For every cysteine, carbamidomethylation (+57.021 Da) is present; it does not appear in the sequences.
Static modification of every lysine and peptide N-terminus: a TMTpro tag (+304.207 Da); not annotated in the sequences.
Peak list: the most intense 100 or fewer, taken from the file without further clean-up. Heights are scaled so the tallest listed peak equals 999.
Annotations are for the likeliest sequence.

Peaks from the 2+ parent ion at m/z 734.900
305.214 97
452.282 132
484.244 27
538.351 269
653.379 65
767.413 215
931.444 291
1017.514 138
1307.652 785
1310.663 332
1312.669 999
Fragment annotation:
- 538.351: y2 +SK
- 653.379: y3 +D
- 767.413: y4 +N
- 1017.514: y6 +SY
- 452.282: b1 +F
- 931.444: b5
- 305.214: tag ion
Top candidate: FSYNDSK
Confidence in the match: confident
Monoisotopic mass: 1467.7855 Da
Intensity explained: 36%
Cleavages seen: 4 of 6
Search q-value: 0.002
Protein match: LIM domain only protein 7 (LMO7, Q8WWI1)
Species: Homo sapiens
Precursor neutral mass: 1467.785 Da

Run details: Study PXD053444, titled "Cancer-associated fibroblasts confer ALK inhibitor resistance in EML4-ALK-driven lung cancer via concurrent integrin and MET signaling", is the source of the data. Sample: Homo sapiens. Conditions of this sample: run type: fraction series; extract: whole proteome (no phospho-enrichment); tmt channels: vehicle (DMSO) or ALK inhibitor (AL1), monoculture or coculture with fibroblasts, 4 replicates each; fraction: 18. The peptides result from digestion with trypsin. Measurements were performed with Q Exactive as the instrument.